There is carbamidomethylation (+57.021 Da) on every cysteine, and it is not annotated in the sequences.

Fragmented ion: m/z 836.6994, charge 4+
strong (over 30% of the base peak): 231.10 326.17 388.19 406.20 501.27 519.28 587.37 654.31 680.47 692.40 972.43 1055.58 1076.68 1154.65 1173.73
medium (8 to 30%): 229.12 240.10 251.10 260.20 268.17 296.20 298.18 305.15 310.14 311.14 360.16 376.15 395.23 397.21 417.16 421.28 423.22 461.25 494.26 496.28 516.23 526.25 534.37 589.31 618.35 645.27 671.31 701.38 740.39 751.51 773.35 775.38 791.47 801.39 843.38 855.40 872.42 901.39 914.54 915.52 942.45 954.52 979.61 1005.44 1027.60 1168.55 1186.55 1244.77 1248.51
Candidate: TEADVEQQALTLPDLAEQFAPPDIAPPLLIK
Conf.: 0.90
Formula: C152H243N35O49 | Precursor error: +2.6 ppm | Share of listed intensity explained: 44% | Measured neutral mass: 3342.768 Da
Explained peaks: y2 (260.20), y6 (680.47), y7 (751.51), y9 (979.61), y10 (1076.68), y11 (1173.73), y11++ (587.37), y12 (1244.77), b2 (231.10), b4 (417.16), b5 (516.23), b6 (645.27), b8 (901.39), b9 (972.43), b11 (1186.55), b11-H2O (1168.55), internal PPD (310.14), internal LPD (326.17), internal PDLA (397.21), internal PPLL (421.28), internal PPDI (423.22), internal PPDIA (494.26), internal PDLAE (526.25), internal PPLLI (534.37), internal PDLAEQ (654.31)

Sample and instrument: Organism of origin: Homo sapiens. Recorded for this sample: material: cell line; strain: OVCAR5. The digest was prepared with trypsin. Tandem mass spectra were obtained by HCD.